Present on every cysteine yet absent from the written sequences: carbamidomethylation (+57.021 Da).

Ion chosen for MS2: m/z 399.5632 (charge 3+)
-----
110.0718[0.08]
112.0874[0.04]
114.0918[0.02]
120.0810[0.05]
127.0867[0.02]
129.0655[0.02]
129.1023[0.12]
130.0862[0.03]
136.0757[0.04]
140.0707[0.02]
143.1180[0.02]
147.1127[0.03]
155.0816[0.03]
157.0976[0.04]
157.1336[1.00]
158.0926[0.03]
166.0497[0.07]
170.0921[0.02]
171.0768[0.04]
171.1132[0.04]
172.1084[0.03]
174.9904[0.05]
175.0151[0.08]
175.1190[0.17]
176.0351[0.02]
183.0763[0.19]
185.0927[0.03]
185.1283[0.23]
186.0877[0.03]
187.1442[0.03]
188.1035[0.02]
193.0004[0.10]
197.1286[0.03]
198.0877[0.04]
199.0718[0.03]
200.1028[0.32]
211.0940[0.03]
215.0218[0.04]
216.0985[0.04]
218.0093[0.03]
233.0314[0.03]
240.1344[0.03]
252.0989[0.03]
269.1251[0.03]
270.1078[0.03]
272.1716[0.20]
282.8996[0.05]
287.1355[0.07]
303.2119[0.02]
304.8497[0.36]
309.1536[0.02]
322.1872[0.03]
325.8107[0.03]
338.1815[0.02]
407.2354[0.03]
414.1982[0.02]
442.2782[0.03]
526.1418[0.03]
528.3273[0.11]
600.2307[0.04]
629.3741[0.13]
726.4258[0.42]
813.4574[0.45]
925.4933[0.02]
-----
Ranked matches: {"AIAQSPTQKPR": "99%"}
Modified residues: none
Formula: C51H89N17O16
Calculated mass: 1195.6673 Da
Error: +0.4 ppm
Intensity explained: 62%
Bonds covered: 7 of 10
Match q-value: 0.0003
Order taken from the database: A1-I2, A3-Q4, Q8-K9
Annotation:
| m/z | ion |
|---|---|
| 157.1336 | a2 |
| 813.4574 | y7 |
| 726.4258 | y6 |
| 200.1028 | int. AQ |
| 185.1283 | b2 |
| 272.1716 | y2 |
| 175.1190 | y1 |
| 629.3741 | y5 |
| 528.3273 | y4 |
| 287.1355 | int. AQS |
| 157.0976 | int. SP-CO |
| 112.0874 | imm. R-NH3 |
| 216.0985 | int. QS |
| 198.0877 | int. QS-H2O |
| 269.1251 | int. AQS-H2O |
| 185.0927 | int. SP |
| 158.0926 | y1-NH3 |
| 172.1084 | int. AQ-CO |
| 407.2354 | y7^2+ |
| 414.1982 | int. QSPT |
| 188.1035 | int. QS-CO |

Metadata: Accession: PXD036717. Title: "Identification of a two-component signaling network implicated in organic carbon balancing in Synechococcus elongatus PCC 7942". Source species: Synechococcus elongatus PCC 7942 = FACHB-805. The sample: strain: PCC 7942; material: cells; genotype: sucrose export strain (CscB-SPS); extract: streptavidin-enriched biotinylated proteins; comparison: RpaA-APEX2 bait versus parent strain without fusion. Peptides were produced with trypsin as the protease. Instrument: Q Exactive. Fragments with a clear isotope pattern were recalculated as singly charged ions.